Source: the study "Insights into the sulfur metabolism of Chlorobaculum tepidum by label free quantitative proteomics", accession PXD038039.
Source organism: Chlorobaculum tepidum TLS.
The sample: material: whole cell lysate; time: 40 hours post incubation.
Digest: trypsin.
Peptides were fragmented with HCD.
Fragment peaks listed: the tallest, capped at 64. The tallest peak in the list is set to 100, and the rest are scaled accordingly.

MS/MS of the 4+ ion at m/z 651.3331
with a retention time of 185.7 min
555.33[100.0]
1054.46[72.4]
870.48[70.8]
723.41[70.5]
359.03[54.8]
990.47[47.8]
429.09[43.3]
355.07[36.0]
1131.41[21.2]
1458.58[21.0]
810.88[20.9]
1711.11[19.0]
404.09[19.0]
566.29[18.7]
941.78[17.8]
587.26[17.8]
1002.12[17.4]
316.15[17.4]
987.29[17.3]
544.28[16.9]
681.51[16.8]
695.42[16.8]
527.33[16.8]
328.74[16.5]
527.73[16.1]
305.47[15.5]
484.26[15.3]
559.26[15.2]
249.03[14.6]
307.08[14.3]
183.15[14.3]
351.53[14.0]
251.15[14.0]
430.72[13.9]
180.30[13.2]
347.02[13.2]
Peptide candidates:
- RGEVLPAFIDTVLHPFSDATM[Oxidation]NR	60%
- something unlisted	40%
Peaks accounted for:
555.33[100.0] <b5>
1054.46[72.4] <y9>
870.48[70.8] <b8>
723.41[70.5] <b7>
359.03[54.8] <?>
990.47[47.8] <y9-CH4SO>
429.09[43.3] <?>
355.07[36.0] <?>
1131.41[21.2] <?>
1458.58[21.0] <?>
810.88[20.9] <?>
1711.11[19.0] <?>
404.09[19.0] <?>
566.29[18.7] <?>
941.78[17.8] <?>
587.26[17.8] <y10-H2O²⁺>
1002.12[17.4] <?>
316.15[17.4] <internal-DTV>
987.29[17.3] <?>
544.28[16.9] <y5-CH4SO>
681.51[16.8] <?>
695.42[16.8] <?>
527.33[16.8] <a5>
328.74[16.5] <?>
527.73[16.1] <y9²⁺>
305.47[15.5] <?>
484.26[15.3] <?>
559.26[15.2] <?>
249.03[14.6] <?>
307.08[14.3] <?>
183.15[14.3] <?>
351.53[14.0] <?>
251.15[14.0] <?>
430.72[13.9] <?>
180.30[13.2] <?>
347.02[13.2] <?>